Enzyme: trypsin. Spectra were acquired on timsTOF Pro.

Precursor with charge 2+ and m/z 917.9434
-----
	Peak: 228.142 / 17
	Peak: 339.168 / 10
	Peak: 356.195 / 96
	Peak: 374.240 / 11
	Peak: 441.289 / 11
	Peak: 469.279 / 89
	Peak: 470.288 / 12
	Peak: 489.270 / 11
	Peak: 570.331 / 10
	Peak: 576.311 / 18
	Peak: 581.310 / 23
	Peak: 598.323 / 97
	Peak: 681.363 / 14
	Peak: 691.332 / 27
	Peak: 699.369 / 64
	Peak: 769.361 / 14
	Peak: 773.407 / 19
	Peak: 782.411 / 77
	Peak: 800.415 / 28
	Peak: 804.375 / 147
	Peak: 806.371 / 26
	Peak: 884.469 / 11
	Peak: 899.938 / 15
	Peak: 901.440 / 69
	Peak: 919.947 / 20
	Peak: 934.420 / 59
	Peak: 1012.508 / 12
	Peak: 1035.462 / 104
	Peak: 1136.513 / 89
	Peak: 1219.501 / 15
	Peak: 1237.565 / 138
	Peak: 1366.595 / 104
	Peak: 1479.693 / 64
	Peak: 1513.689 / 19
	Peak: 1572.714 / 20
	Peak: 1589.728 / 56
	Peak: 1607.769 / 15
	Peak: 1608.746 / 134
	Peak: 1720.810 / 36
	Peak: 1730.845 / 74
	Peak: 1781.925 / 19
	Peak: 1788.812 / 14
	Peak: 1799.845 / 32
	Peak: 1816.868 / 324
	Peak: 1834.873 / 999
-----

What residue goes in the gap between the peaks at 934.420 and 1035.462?
Gap of 101.042 observed, consistent with residue mass 101.048 for threonine (T).

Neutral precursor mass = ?
1833.872 Da, calculated as (m/z − 1.00728) × 2.

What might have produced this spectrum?
1. NLQIETTTENDSN(+0.98)INK	90%
2. NLQIETTTENDSNIN(+0.98)K	5%
Localization is not certain.

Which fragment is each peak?
339.168 -> b3-NH3; 356.195 -> b3; 374.240 -> y3; 469.279 -> b4; 489.270 -> y4; 570.331 -> a5; 576.311 -> y5; 598.323 -> b5; 681.363 -> b6-H2O; 691.332 -> y6; 699.369 -> b6; 782.411 -> b7-H2O; 800.415 -> b7; 804.375 -> y14²⁺; 934.420 -> y8; 1012.508 -> b9-H2O; 1035.462 -> y9; 1136.513 -> y10; 1237.565 -> y11; 1366.595 -> y12; 1479.693 -> y13; 1589.728 -> y14-H2O; 1607.769 -> y14; 1720.810 -> y15; 1834.873 -> parent

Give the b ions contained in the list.
b3, b4, b5, b6 and b7.

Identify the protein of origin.
Cytochrome c oxidase subunit 3 (AM587_10002281, A0A0W8CRM2), residues 11 to 26 (shared; other genes: 1).